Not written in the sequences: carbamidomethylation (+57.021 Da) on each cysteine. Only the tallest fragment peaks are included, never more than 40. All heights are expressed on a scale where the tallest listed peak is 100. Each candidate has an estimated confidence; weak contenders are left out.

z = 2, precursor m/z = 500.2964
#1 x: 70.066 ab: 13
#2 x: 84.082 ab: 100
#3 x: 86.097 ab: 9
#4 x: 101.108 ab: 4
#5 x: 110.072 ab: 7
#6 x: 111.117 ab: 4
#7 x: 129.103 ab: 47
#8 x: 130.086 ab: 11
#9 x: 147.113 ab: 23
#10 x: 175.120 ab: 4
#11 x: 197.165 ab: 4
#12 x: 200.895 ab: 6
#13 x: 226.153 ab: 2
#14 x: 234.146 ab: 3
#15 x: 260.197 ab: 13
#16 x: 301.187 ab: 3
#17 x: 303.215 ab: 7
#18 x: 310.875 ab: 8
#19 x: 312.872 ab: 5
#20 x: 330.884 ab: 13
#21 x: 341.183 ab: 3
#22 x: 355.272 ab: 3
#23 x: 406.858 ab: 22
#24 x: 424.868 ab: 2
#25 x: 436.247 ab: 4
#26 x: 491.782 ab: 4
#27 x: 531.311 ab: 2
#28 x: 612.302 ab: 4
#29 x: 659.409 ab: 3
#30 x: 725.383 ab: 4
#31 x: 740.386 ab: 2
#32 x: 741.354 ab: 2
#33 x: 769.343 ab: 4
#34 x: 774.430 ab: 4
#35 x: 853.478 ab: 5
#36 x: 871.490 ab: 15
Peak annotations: y1 +K 147.11, y2 +L 260.20, y5 +AEA 531.31, y6 +K 659.41, y7 +D 774.43, y8 +P 871.49, y8^2 436.25, b2 +KP 226.15, b3 +D 341.18, b7 740.39, b8 +L 853.48, y1-18 129.10, y1-17 130.09, a1 101.11, precursor-17^2 491.78, PDKAEA internal 612.30, immonium P 70.07, immonium K-17 84.08, immonium L/I 86.10
Putative IDs:
1. KPDKAEALK, high, 99%
PTMs: none
Calculated mass: 998.5760 Da
Precursor error: +2.2 ppm
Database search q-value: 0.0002
Order not fixed by the main ion series: A5-A7

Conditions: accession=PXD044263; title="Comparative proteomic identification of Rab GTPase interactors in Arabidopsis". Sample source (organism): Arabidopsis thaliana. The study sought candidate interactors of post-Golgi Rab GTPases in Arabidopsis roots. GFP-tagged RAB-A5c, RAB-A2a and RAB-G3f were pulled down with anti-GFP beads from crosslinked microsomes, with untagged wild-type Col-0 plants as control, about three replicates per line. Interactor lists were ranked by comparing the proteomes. Sample details: strain: Col-0; material: roots; treatment: naphthyl acetic acid; dose: 5 µM; time: 3 days after treatment (17 days growth); medium: 0.3x Murashige and Skoog, 1% sucrose, liquid; extract: anti-GFP co-immunoprecipitation of crosslinked microsomes. Proteolysis was carried out with trypsin. Data were collected on Q Exactive.